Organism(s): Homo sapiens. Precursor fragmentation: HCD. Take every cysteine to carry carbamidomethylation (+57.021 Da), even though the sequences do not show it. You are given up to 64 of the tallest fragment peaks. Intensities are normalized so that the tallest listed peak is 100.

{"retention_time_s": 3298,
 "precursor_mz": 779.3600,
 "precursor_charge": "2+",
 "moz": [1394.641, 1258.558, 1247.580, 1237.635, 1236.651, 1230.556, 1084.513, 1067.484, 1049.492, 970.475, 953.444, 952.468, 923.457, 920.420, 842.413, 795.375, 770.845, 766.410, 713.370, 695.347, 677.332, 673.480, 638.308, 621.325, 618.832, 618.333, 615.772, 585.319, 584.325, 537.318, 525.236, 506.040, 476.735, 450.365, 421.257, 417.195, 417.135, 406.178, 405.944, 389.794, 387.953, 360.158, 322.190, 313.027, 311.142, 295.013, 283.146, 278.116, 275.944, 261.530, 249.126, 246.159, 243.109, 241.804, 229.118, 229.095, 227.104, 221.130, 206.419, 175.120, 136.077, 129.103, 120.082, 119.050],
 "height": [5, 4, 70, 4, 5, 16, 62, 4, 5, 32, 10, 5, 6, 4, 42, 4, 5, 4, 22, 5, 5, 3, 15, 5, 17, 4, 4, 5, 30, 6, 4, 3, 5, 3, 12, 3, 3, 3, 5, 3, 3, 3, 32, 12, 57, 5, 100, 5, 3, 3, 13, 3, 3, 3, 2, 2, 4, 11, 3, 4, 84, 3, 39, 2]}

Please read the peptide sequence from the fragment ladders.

Precursor (2+) at m/z 779.3600: neutral mass 1556.705 Da.

y series, C-terminal residue first, counted from water plus a proton (19.018):
y2 322.190: +303.172 = a gap consistent with F + R
y3 421.257: +99.067 = V
y4 584.325: +163.068 = Y
y5 713.370: +129.045 = E
y6 842.413: +129.043 = E
y7 970.475: +128.062 = Q
y8 1084.513: +114.038 = N
y9 1247.580: +163.067 = Y
y10 1394.641: +147.061 = F
Beyond the last y ion, up to the whole peptide (MH+): 163.07 = Y

That gives YFYNQEEYV{303.172}; these steps do not settle the rest.

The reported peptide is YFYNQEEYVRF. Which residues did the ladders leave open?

- RF: calculated 303.170, observed 303.172
Calculated mass 1556.694 Da; observed 1556.705 Da.

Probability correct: 99%
Peak annotations:
120.082: F immonium
136.077: Y immonium
243.109: int(NQ)
278.116: int(YN)
283.146: a2
311.142: b2
322.190: y2
406.178: int(YNQ)
421.257: y3
476.735: y7-H2O²⁺
584.325: y4
713.370: y5
770.845: prec-NH3²⁺
842.413: y6
952.468: y7-H2O
953.444: y7-NH3
970.475: y7
1067.484: y8-NH3
1084.513: y8
1230.556: y9-NH3
1247.580: y9
1394.641: y10